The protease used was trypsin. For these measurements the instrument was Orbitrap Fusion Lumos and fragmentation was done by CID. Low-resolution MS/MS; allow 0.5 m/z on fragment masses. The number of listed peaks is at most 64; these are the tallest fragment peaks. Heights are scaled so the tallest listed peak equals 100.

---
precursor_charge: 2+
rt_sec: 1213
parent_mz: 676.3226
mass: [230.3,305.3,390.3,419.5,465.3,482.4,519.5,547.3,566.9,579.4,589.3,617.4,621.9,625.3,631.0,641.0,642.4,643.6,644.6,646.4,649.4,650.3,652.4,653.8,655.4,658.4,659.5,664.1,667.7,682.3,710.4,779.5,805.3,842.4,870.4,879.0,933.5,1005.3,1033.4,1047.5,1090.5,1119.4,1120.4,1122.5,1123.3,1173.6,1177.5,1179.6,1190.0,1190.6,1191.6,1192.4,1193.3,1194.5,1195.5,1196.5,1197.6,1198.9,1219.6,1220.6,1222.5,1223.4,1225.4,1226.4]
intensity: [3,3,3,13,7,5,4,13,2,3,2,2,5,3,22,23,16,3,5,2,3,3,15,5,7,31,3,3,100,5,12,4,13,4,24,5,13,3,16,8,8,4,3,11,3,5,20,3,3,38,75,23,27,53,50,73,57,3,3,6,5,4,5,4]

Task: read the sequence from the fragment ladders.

The neutral mass of the precursor (m/z 676.3226, 2+) is 1350.631 Da.

In the y series, reading runs from the C-terminus and begins at water plus a proton (19.018):
y(n) 482.4: +463.4 = an open gap
y(n) 642.4: +160.0 = C(+57.02)
y(n) 805.3: +162.9 = Y
y(n) 933.5: +128.2 = Q
Intact peptide (MH+) less the final y ion: 418.1 = N with the terminal +304.21

b ladder (N-terminus first), start = proton (1.007):
b1 419.5: +418.5 = N with the terminal +304.21
b2 547.3: +127.8 = Q
b3 710.4: +163.1 = Y
b4 870.4: +160.0 = C(+57.02)
b5 1033.4: +163.0 = Y
b6 1090.5: +57.1 = G
b7 1177.5: +87.0 = S
Between the last b ion and the whole peptide (MH+ - H2O): 156.1 = R

Answer: the peptide is [TMTpro]-NQYC[Carbamidomethyl]YGSR, with calculated mass 1350.631 Da.

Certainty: high
Matched peaks:
482.4  y_4
642.4  y_5 +C[Carbamidomethyl]
805.3  y_6 +Y
933.5  y_7 +Q
419.5  b_1 +[TMTpro]-N
547.3  b_2 +Q
710.4  b_3 +Y
870.4  b_4 +C[Carbamidomethyl]
1033.4  b_5 +Y
1090.5  b_6 +G
1177.5  b_7 +S
465.3  y_4-NH3
625.3  y_5-NH3
667.7  precursor-H2O++
643.6  y_5 iso1